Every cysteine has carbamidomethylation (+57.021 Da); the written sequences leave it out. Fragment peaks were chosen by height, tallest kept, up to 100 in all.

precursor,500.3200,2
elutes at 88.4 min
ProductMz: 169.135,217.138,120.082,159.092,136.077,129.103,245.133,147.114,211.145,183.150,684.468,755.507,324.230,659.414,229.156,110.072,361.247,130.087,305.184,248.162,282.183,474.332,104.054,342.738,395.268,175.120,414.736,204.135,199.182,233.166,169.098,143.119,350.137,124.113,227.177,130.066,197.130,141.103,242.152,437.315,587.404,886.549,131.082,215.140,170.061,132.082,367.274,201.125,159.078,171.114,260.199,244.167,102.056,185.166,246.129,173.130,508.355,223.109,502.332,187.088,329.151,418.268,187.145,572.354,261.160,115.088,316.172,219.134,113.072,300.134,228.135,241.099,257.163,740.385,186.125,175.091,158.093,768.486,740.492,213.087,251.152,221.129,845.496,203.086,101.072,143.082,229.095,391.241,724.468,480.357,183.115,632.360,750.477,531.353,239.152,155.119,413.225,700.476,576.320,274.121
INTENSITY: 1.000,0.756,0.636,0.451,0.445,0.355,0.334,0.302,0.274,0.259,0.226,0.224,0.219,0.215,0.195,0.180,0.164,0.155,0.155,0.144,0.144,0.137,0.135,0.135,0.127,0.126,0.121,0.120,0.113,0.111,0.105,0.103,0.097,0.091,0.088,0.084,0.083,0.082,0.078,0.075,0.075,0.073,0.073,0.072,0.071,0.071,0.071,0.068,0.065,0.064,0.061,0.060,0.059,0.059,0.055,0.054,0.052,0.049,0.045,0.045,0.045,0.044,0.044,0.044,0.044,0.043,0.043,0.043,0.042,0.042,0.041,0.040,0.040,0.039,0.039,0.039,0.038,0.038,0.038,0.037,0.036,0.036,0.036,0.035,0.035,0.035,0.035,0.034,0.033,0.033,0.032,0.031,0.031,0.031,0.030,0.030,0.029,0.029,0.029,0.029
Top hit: LMAPIILTK [0.99]
PTMs: none | Protein match: Cdl1p (CDL1, A0A1D8PM79) | Position in protein: 227-235 | Organism: Candida albicans | Precursor neutral mass: 998.625 Da | Stretches of unproven order: none
Explained peaks: {"147.114": "y1", "248.162": "y2", "361.247": "y3", "474.332": "y4", "684.468": "y6", "342.738": "y6++", "755.507": "y7", "886.549": "y8", "245.133": "b2", "316.172": "b3", "413.225": "b4", "129.103": "y1-H2O", "130.087": "y1-NH3", "229.156": "y4-NH3++", "217.138": "a2", "282.183": "int(API)", "324.230": "int(PII)", "395.268": "int(APII)", "437.315": "int(PIIL)", "104.054": "imm M"}

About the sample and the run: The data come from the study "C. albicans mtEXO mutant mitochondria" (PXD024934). The sample originates from Candida albicans. Experimental condition: material: isolated mitochondria; extract: FASP trypsin digest. The peptides come from proteins digested with trypsin. Spectra were recorded on LTQ Orbitrap Elite using HCD fragmentation.